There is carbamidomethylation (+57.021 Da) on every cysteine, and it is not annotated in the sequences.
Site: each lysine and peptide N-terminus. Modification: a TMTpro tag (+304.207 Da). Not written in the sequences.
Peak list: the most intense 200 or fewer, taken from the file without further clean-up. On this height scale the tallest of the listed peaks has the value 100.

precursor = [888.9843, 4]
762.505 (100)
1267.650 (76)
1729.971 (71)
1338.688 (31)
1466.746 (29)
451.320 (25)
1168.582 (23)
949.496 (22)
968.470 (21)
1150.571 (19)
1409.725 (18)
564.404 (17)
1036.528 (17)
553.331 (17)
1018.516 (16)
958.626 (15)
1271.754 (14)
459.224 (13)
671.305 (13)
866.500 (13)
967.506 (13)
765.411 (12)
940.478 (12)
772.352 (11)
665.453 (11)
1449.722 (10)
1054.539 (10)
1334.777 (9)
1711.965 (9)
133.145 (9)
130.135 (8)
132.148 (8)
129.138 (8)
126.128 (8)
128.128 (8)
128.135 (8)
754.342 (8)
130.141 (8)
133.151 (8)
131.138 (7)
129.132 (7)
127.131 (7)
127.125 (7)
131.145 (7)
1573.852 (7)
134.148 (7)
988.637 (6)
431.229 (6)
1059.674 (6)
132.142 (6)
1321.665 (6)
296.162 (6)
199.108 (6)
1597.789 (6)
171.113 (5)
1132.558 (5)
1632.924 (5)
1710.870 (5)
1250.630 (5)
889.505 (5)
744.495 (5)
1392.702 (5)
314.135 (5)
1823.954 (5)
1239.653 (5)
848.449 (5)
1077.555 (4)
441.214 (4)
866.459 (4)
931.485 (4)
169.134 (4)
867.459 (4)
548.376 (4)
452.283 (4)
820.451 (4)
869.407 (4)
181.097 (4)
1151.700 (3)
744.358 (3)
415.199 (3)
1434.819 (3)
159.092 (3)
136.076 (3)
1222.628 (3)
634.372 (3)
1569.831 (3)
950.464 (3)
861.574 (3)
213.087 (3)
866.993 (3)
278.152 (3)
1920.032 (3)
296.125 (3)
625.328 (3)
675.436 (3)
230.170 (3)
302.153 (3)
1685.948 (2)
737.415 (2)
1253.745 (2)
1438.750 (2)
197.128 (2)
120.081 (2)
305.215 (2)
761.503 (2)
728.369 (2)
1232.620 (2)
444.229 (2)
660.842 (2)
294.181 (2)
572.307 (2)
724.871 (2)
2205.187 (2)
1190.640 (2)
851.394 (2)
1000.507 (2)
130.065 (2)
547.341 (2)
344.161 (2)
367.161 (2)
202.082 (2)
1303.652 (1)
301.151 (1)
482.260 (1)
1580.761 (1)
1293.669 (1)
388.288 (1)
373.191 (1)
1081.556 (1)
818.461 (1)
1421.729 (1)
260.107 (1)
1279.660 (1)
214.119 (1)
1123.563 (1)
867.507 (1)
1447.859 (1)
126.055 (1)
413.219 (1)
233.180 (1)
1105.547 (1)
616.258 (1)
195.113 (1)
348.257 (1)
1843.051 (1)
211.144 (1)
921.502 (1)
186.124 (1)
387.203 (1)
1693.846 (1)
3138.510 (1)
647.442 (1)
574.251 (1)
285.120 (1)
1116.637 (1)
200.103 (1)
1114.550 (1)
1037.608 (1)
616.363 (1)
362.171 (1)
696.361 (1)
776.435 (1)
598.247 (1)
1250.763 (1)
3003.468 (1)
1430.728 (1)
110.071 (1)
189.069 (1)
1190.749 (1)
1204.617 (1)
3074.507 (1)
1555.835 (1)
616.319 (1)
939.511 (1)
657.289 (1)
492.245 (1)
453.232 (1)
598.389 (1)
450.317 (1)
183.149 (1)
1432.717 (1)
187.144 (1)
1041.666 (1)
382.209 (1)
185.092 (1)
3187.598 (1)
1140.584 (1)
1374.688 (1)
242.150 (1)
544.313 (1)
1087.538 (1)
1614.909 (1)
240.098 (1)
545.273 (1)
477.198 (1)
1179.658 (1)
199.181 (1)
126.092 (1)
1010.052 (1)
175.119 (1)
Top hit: FTPDTTSNVAAGMLIPPTYPDTPVPTLK
Confidence: high
Not ruled out: none
Modifications: only the fixed ones
Precursor error: -0.0 ppm
Bond coverage: 24 of 27
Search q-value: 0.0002
Residues whose order the peaks leave open: P3-D4, P17-T18, P20-D21
Interpreted peaks:
- 120.081: imm F
- 126.128: reporter ion
- 127.125: reporter ion
- 127.131: reporter ion
- 128.128: reporter ion
- 128.135: reporter ion
- 129.132: reporter ion
- 129.138: reporter ion
- 130.135: reporter ion
- 130.141: reporter ion
- 131.138: reporter ion
- 131.145: reporter ion
- 132.142: reporter ion
- 132.148: reporter ion
- 133.145: reporter ion
- 133.151: reporter ion
- 134.148: reporter ion
- 136.076: imm Y
- 169.134: internal PV-CO
- 171.113: internal VA
- 181.097: internal TP-H2O
- 183.149: internal IP-CO
- 185.092: internal PD-CO
- 186.124: internal NV-CO
- 189.069: internal GM
- 195.113: internal PP
- 197.128: internal PV
- 199.108: internal TP
- 200.103: internal AAG
- 202.082: internal SN
- 211.144: internal IP
- 213.087: internal PD
- 214.119: internal NV
- 242.150: internal VAA
- 260.107: internal AGM
- 278.152: internal PPT-H2O
- 294.181: internal PVP
- 296.125: internal TPD-H2O
- 296.162: internal PPT
- 301.151: internal SNV
- 302.153: internal GML
- 305.215: intact tag
- 314.135: internal TPD
- 344.161: internal PTY-H2O
- 362.171: internal PTY
- 373.191: internal AGML
- 451.320: y1
- 452.283: b1
- 459.224: internal PPTY
- 477.198: internal TYPD
- 553.331: b2
- 564.404: y2
- 574.251: internal PTYPD
- 616.258: internal PDTTSN
- 647.442: y3-H2O
- 665.453: y3
- 671.305: internal PPTYPD
- 737.415: a4
- 744.495: y4-H2O
- 762.505: y4
- 765.411: b4
- 848.449: b5-H2O
- 861.574: y5
- 866.459: b5
- 867.459: b5 13C
- 939.511: a6
- 949.496: b6-H2O
- 958.626: y6
- 967.506: b6
- 1036.528: b7-H2O
- 1041.666: y7-H2O
- 1054.539: b7
- 1059.674: y7
- 1140.584: a8
- 1150.571: b8-H2O
- 1168.582: b8
- 1239.653: a9
- 1250.630: b9-NH3
- 1253.745: y9-H2O
- 1267.650: b9
- 1271.754: y9
- 1321.665: b10-NH3
- 1338.688: b10
- 1392.702: b11-NH3
- 1409.725: b11
- 1434.819: y10
- 1438.750: a12
- 1449.722: b12-NH3
- 1466.746: b12
- 1580.761: b13-NH3
- 1597.789: b13
- 1614.909: y12-H2O
- 1632.924: y12
- 1693.846: b14-NH3
- 1710.870: b14
- 1711.965: y13-H2O
- 1729.971: y13
- 1823.954: b15
- 1843.051: y14

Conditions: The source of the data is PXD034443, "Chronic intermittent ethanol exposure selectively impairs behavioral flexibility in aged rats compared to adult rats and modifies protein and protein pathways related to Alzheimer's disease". Biological source: Rattus norvegicus. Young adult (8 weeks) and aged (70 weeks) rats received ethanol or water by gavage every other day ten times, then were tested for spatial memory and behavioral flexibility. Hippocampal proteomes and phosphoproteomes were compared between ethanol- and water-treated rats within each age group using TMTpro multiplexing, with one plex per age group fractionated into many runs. The sample: material: hippocampus; time: young adult (8 weeks old at start); tmt mix: ethanol gavage and water gavage rats; fraction: 11. The proteins were cleaved with trypsin. The mass spectrometer used for acquisition was Q Exactive HF.